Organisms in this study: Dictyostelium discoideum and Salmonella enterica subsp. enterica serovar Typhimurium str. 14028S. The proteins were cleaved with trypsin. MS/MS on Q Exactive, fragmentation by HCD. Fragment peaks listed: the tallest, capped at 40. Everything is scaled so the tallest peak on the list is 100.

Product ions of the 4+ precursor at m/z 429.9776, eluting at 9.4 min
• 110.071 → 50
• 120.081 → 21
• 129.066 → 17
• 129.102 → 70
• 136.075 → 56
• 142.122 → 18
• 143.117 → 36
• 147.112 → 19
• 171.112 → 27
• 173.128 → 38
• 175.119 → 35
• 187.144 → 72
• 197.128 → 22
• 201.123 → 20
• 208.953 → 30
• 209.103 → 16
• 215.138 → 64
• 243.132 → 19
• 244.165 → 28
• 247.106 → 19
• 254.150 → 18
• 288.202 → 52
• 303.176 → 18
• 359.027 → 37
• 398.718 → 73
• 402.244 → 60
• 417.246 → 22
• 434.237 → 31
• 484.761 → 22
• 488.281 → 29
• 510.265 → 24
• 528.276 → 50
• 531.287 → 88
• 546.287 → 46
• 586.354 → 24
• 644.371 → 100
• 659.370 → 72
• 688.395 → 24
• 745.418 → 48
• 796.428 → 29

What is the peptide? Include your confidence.
LKEYGASTAHLEELR, 99%

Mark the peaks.
110.071 [H immonium], 136.075 [Y immonium], 175.119 [y1], 288.202 [y2], 398.718 [y6 2+], 417.246 [y3], 434.237 [y7 2+], 484.761 [y8 2+], 528.276 [y9 2+], 546.287 [y4], 659.370 [y5], 796.428 [y6]